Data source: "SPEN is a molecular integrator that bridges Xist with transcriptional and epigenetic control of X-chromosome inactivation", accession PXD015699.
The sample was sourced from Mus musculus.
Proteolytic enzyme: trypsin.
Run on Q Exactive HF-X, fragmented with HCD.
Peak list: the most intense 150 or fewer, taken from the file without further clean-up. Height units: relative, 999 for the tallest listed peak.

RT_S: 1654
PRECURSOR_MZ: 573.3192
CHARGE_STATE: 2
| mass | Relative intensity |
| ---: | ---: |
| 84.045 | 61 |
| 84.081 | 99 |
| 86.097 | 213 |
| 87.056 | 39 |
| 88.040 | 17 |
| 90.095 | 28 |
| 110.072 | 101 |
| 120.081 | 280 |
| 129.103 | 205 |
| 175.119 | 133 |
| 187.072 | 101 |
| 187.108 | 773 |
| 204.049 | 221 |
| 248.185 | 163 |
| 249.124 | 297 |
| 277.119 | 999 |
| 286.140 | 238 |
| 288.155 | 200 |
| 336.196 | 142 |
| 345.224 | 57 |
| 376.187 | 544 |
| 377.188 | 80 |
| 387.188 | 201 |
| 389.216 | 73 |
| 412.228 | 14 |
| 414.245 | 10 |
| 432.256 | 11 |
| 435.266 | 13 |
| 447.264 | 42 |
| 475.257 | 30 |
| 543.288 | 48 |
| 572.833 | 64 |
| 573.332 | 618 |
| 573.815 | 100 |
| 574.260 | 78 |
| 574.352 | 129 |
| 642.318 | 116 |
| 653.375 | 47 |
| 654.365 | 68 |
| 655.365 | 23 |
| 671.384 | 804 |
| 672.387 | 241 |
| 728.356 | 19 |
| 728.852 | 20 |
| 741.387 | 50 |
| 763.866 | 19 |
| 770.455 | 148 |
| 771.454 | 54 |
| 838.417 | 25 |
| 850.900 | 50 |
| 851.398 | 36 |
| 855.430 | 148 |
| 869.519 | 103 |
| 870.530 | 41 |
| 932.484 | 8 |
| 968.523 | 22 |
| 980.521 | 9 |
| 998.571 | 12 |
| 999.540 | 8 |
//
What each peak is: 84.045 E-H2O immonium, 84.081 K-NH3 immonium, 87.056 N immonium, 120.081 F immonium, 129.103 y1-H2O+, 249.124 a2+, 277.119 b2+, 336.196 y6++, 376.187 b3+, 377.188 b3+ isotope, 389.216 y3+, 435.266 y8++, 447.264 a4+, 475.257 b4+, 654.365 y6-NH3+, 655.365 y6-NH3+ isotope, 671.384 y6+, 672.387 y6+ isotope, 770.455 y7+, 771.454 y7+ isotope, 869.519 y8+, 998.571 y9+
Proposed peptides:
  FEVVPGKNQK - secure
Modified residues: none
Molecular formula: C52H84N14O15
Monoisotopic mass: 1144.6241 Da
Precursor error: -0.2 ppm
Explained intensity: 51%
Bond coverage: 5 of 9
Protein match: Microprocessor complex subunit DGCR8 (Dgcr8, Q9EQM6)
Residues: 641-650
Taxon: Mus musculus
Neutral mass: 1144.624 Da
Order not shown by the fragments: P5-K7, N8-K10